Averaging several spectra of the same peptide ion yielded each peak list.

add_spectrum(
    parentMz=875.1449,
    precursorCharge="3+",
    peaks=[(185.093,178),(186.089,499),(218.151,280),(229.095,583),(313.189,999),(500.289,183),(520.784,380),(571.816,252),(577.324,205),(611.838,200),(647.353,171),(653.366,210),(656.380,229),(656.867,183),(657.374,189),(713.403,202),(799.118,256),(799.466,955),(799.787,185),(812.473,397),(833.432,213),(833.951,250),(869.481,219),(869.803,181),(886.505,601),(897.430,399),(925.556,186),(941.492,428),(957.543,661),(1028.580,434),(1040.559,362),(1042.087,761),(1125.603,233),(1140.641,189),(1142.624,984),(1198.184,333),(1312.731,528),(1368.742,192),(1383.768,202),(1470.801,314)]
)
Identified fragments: 218.15 = y2, 799.47 = y7, 886.51 = y8, 957.54 = y9, 1028.58 = y10, 1142.62 = y11, 571.82 = y11++, 1312.73 = y13, 656.87 = y13++, 1383.77 = y14, 1470.80 = y15, 1042.09 = y21++, 1198.18 = y24++, 799.12 = y24+++, 229.10 = b2, 941.49 = b9, 1040.56 = b10, 520.78 = b10++, 577.32 = b11++, 1368.74 = b14, 833.95 = b17++, 869.48 = b18++, 1125.60 = y11-NH3, 1140.64 = y23-H2O++, 611.84 = b12-H2O++, 647.35 = b13-H2O++, 185.09 = internal PS, 186.09 = internal NA, 313.19 = internal PSK, 500.29 = internal PFVGV, 653.37 = internal PNKELA, 656.38 = internal PSKPFV, 657.37 = y13++ M+1
Match: (+43.01)-GQPSKPFVGVLSAGINAASPNKELAK
Certainty: almost certain, 99%
Mods: carbamylation on the N-terminus; Calculated mass: 2622.4129 Da; Backbone bonds with an ion: 14 of 25; Organism: Escherichia coli

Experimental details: The sample was sourced from Escherichia coli. The experiment used HCD for fragmentation.